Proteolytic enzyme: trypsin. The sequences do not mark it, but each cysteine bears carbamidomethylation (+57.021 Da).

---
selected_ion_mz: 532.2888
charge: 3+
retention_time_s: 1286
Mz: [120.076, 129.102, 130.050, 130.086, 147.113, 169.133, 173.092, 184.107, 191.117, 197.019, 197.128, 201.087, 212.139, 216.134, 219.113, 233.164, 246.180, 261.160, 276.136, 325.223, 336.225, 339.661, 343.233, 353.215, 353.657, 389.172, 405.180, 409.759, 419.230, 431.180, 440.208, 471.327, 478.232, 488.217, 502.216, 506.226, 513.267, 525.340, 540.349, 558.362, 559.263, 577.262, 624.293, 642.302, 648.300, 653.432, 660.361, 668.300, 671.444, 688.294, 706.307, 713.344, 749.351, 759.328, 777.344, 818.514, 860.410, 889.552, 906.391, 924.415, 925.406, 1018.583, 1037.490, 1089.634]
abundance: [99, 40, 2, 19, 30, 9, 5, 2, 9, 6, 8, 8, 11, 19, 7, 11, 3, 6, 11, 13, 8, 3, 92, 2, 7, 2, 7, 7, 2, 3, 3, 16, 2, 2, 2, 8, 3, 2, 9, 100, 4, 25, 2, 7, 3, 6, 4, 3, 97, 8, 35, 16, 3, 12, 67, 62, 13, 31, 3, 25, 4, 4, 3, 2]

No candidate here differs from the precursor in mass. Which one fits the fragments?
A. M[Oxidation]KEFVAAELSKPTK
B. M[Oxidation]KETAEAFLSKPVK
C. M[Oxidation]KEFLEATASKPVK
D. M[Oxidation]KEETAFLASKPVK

B (M[Oxidation]KETAEAFLSKPVK).

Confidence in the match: 99%
Peaks accounted for: y1-H2O (129.102); y1-NH3 (130.086); y1 (147.113); PV-CO internal (169.133); TA internal (173.092); AF-CO internal (191.117); PV internal (197.128); AE internal (201.087); b2-CH4SO (212.139); SK internal (216.134); AF internal (219.113); FL-CO internal (233.164); y2 (246.180); FL internal (261.160); b2 (276.136); y3-H2O (325.223); y6++ (336.225); y3 (343.233); b6++ (353.657); b7++ (389.172); b3 (405.180); y7++ (409.759); AFLS internal (419.230); y4 (471.327); a4 (478.232); b4-H2O (488.217); b4 (506.226); b5-CH4SO (513.267); y5-H2O (540.349); y5 (558.362); b5 (577.262); y6-H2O (653.432); y12++ (660.361); y6 (671.444); b6-H2O (688.294); b6 (706.307); b7-CH4SO (713.344); a7 (749.351); b7-H2O (759.328); b7 (777.344); y7 (818.514); b8-CH4SO (860.410); y8 (889.552); b8-H2O (906.391); b8 (924.415); y9 (1018.583); b9 (1037.490); y10 (1089.634)